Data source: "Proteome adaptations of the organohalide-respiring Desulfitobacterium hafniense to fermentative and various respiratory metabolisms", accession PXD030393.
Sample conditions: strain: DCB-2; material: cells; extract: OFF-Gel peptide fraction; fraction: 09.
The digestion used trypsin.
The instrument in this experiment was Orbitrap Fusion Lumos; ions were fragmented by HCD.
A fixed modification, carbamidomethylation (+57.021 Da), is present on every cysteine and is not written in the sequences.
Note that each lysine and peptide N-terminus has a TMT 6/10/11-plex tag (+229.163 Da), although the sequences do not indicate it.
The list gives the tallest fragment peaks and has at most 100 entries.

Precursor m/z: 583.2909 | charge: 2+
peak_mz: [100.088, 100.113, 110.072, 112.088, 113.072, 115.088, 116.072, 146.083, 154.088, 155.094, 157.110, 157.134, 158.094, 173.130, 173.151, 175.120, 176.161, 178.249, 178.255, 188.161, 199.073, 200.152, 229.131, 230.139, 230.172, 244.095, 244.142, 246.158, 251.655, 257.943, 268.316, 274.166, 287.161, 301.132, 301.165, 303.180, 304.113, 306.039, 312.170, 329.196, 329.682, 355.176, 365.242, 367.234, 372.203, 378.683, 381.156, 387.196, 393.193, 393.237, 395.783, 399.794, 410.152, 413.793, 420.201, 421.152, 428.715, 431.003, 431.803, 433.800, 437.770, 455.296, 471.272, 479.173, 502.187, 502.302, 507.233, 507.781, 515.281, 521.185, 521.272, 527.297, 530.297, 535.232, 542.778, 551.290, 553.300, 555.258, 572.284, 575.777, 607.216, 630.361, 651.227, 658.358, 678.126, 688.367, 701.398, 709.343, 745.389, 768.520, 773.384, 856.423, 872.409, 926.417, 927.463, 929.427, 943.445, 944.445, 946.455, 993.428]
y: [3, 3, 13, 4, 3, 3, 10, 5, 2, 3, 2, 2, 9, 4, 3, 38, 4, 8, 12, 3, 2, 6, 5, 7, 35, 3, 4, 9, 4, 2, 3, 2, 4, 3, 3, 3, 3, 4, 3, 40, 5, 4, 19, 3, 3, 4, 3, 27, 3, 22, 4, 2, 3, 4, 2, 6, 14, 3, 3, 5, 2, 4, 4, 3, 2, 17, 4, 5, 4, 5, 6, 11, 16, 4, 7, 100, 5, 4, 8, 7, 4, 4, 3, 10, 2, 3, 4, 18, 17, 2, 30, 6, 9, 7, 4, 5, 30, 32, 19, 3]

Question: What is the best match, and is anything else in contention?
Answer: YHQDM(+15.99)AR
Confidence in the match: 99%

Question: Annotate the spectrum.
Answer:
175.120  y1
246.158  y2
393.193  y3
393.237  b1
530.297  b2
658.358  b3
773.384  b4
387.196  b4^2
157.110  y1-H2O
158.094  y1-NH3
229.131  y2-NH3
329.196  y3-CH4SO
572.284  y5-CH4SO
709.343  y6-CH4SO
378.683  b4-NH3^2
856.423  b5-CH4SO
927.463  b6-CH4SO
365.242  a1
502.302  a2
630.361  a3
745.389  a4
551.290  p-CH4SO^2
381.156  internal HQD
110.072  imm H
112.088  imm R-NH3
230.172  cleaved tag

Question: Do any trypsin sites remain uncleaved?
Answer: No missed cleavages.